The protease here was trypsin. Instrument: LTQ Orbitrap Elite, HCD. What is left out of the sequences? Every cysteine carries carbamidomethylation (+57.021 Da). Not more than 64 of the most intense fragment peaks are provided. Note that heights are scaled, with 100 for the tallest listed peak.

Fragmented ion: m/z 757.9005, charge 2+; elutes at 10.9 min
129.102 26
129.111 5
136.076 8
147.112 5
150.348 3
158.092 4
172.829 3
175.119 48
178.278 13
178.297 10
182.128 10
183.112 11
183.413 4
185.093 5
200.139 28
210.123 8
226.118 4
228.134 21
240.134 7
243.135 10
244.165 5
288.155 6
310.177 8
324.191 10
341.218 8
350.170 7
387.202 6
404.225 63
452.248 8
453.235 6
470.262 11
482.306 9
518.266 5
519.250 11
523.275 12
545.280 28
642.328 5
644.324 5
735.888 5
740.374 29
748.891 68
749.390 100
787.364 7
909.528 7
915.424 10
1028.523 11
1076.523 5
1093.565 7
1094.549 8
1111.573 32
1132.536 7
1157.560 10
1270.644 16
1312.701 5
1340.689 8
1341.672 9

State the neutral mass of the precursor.
1513.786 Da, calculated as (m/z − 1.00728) × 2.

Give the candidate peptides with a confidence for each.
1. QVLEIQREDTQR (prob. 99%)

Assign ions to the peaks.
158.09 = y1-NH3 | 175.12 = y1 | 200.14 = a2 | 210.12 = b2-H2O | 228.13 = b2 | 243.14 = internal LE | 324.19 = b3-NH3 | 341.22 = b3 | 387.20 = y3-NH3 | 404.23 = y3 | 452.25 = b4-H2O | 453.24 = b4-NH3 | 470.26 = b4 | 519.25 = y4 | 523.28 = y8++ | 748.89 = p-H2O++ | 749.39 = p-NH3++ | 787.36 = y6-NH3 | 915.42 = y7-NH3 | 1093.57 = b9-H2O | 1094.55 = b9-NH3 | 1111.57 = b9 | 1157.56 = y9-NH3 | 1270.64 = y10-NH3 | 1340.69 = b11

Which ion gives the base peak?
Assignment for m/z 749.390: p-NH3++, i.e. the whole peptide after loss of ammonia.